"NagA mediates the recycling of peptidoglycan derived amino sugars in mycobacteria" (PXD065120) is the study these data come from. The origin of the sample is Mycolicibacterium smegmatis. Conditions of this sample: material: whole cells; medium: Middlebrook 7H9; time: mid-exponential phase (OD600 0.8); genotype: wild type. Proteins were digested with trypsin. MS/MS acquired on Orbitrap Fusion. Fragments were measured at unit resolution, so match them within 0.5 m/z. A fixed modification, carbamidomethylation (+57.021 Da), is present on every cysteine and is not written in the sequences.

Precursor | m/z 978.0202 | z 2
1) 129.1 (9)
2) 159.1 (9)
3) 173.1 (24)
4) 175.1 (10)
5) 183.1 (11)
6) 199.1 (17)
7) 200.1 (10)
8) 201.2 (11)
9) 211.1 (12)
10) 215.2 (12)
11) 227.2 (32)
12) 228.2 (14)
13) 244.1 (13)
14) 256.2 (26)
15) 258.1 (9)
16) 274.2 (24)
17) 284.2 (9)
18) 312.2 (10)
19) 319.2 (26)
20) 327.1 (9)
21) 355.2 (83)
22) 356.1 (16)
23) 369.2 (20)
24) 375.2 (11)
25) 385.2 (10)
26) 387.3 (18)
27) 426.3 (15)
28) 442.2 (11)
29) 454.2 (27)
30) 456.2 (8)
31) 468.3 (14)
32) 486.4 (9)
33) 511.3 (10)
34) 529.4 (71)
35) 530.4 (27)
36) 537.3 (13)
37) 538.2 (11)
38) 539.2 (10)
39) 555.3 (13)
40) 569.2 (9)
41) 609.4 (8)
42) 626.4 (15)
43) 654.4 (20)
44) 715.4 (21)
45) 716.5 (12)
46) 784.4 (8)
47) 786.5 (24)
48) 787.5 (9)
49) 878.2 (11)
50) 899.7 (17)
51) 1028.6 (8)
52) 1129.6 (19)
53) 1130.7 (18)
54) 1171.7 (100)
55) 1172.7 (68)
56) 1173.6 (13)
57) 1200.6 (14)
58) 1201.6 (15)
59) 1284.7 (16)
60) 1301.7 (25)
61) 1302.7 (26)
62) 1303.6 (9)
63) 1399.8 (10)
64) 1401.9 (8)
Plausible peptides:
#1 LSPEQVTATELAGEPITAK: 99%
Calculated monoisotopic mass: 1954.0259 Da; Error: -0.0 ppm; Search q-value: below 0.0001; Protein: Phosphoglucomutase, alpha-D-glucose phosphate-specific (pgm, A0QUA6); Species: Mycolicibacterium smegmatis; Precursor neutral mass: 1954.026 Da; Order taken from the database: L1-S2, P3-Q5, G13-E14, P15-I16, T17-K19
Peak labels: y3 +TAK 319.2, y5 +PI 529.4, y7 +GE 715.4, y8 +A 786.5, y9 +L 899.7, y10 +E 1028.6, y11 +T 1129.6, y12 +A 1200.6, y13 +T 1301.7, y17 2+ 878.2, b2 +LS 201.2, b5 +PEQ 555.3, b6 +V 654.4, y1-H2O 129.1, y13-NH3 1284.7, b2-H2O 183.1, b5-H2O 537.3, a2 173.1, a6 626.4, y5 iso1 530.4, y7 iso1 716.5, y8 iso1 787.5